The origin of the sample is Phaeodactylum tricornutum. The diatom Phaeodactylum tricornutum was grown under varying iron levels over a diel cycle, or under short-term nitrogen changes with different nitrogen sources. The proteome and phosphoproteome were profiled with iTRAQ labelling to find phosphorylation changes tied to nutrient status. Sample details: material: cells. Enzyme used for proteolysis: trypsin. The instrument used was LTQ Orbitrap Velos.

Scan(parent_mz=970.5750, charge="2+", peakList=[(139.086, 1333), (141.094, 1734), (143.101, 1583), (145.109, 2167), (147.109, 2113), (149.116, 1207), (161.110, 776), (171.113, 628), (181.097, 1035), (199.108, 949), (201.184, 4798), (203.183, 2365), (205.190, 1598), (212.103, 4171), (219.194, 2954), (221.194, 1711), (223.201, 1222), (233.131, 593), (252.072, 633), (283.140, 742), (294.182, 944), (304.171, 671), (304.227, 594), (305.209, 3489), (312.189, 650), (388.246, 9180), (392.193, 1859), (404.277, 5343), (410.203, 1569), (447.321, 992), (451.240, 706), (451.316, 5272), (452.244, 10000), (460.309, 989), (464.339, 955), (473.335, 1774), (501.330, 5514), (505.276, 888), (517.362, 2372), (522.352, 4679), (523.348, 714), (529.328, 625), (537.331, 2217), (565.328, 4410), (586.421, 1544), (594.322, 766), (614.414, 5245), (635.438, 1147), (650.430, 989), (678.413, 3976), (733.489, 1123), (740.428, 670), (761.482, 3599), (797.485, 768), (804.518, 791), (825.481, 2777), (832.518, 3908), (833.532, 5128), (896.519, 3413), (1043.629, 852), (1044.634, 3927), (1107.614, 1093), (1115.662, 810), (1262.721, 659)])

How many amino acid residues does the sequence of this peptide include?
Residue count: 12.

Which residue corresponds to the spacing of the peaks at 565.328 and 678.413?
The observed gap, 113.085, agrees with the residue mass of leucine or isoleucine (L/I), 113.084.

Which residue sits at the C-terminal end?
Residue: lysine (K).

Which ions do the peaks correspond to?
451.316 y1, 522.352 y2, 635.438 y3, 833.532 y5, 1044.634 y7, 1115.662 y8, 1262.721 y9, 452.244 b1, 565.328 b2, 678.413 b3, 825.481 b4, 896.519 b5, 1107.614 b7, 501.330 b2-CH4SO, 614.414 b3-CH4SO, 761.482 b4-CH4SO, 832.518 b5-CH4SO, 537.331 a2, 797.485 a4, 283.140 int. APN, 294.182 int. PTI-H2O, 312.189 int. PTI, 410.203 int. PNPT, 594.322 int. PNPTIA, 305.209 tag ion

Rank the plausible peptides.
- [iTRAQ8plex]-M[Oxidation]IIFAPNPTIAK[iTRAQ8plex] (99%)